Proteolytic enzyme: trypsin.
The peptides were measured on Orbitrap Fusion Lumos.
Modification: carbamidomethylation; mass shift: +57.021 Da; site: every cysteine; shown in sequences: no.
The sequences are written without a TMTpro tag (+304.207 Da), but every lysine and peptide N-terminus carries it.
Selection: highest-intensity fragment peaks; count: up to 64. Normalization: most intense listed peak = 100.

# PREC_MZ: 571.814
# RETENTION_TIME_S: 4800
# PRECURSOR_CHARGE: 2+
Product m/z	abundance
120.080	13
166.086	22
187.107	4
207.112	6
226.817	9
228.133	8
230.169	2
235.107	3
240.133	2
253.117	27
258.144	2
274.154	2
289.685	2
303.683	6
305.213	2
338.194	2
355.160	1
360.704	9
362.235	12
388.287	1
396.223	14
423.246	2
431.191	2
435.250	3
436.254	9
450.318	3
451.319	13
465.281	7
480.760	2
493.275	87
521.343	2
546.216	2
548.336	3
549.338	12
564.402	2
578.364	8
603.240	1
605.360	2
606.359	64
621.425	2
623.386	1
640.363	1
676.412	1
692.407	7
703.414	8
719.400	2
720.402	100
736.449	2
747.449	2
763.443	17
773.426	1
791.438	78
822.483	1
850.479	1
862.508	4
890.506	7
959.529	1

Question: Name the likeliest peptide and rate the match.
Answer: GMINAVSF (99%)

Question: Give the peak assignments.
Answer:
- 120.080: imm. F
- 166.086: y(1)
- 187.107: internal-VS
- 228.133: internal-IN
- 235.107: y(2)-H2O
- 240.133: internal-AVS-H2O
- 253.117: y(2)
- 258.144: internal-AVS
- 305.213: cleaved tag
- 362.235: b(1)
- 465.281: a(2)
- 493.275: b(2)
- 578.364: a(3)
- 606.359: b(3)
- 692.407: a(4)
- 720.402: b(4)
- 763.443: a(5)
- 773.426: b(5)-H2O
- 791.438: b(5)
- 862.508: a(6)
- 890.506: b(6)
- 959.529: b(7)-H2O